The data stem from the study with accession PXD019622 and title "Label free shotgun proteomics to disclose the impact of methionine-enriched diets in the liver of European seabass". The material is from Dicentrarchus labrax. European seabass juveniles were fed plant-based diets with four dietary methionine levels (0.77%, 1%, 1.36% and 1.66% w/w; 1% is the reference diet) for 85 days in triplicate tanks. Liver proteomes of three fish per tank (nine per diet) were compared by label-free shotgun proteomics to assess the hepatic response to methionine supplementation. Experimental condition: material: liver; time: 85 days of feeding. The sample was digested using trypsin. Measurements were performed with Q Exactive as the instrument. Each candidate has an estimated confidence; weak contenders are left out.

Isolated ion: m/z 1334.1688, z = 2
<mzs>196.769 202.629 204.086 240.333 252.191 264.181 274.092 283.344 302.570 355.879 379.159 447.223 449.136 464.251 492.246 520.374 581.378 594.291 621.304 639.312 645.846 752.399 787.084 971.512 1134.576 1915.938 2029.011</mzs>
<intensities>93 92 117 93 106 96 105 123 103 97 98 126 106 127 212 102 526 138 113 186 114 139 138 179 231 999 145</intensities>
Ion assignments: y5 at 581.378 | y9 at 971.512 | y10 at 1134.576 | y18 at 1915.938 | y19 at 2029.011 | b4 at 379.159 | b5 at 492.246 | b6 at 639.312 | b7 at 752.399 | b6-H2O at 621.304 | a5 at 464.251
Matches:
  SGAYLFLPGEEGAQLYSSSEPPLVR, 0.90
Molecular formula: C121H183N29O39 | Monoisotopic mass: 2666.3228 Da | Mass error: +0.1 ppm | Explained intensity: 63% | Bonds covered: 7 of 24 | From protein: Alpha-mannosidase (man2a1, A0A8P4K163) | Position in protein: 803-827 | Order not fixed by the main ion series: S1-Y4, P8-L15, S17-E20, P21-R25